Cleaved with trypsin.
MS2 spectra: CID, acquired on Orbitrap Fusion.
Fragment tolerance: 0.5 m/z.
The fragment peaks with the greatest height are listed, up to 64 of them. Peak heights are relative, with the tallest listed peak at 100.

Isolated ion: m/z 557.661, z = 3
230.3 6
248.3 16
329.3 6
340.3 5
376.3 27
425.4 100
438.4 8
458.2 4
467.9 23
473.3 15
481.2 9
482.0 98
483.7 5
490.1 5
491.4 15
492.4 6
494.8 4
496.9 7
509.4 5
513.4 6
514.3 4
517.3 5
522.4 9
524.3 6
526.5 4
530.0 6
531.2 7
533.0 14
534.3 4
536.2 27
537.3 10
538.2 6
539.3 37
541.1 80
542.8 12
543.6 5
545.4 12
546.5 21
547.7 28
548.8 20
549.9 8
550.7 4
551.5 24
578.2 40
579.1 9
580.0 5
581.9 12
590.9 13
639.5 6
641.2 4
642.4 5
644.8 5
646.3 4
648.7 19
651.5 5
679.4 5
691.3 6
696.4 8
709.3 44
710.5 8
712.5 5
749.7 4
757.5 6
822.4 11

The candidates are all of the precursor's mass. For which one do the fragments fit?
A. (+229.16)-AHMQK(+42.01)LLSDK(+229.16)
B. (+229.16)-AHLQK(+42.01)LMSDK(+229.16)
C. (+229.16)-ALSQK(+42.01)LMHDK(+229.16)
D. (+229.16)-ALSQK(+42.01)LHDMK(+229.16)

(+229.16)-AHLQK(+42.01)LMSDK(+229.16), labeled B. Matched b and y ions by option: 9 for A, 15 for B, 5 for C and 2 for D.

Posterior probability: 99%
Fragment assignments: y1 = 376.3 | b5++ = 425.4 | b2 = 438.4 | b6++ = 482.0 | y2 = 491.4 | y2 isotope = 492.4 | y6++ = 496.9 | b7++ = 547.7 | b3 = 551.5 | y3 = 578.2 | y3 isotope = 579.1 | b8-H2O++ = 581.9 | b8++ = 590.9 | b9++ = 648.7 | b4 = 679.4 | y4 = 709.3 | y4 isotope = 710.5 | y5 = 822.4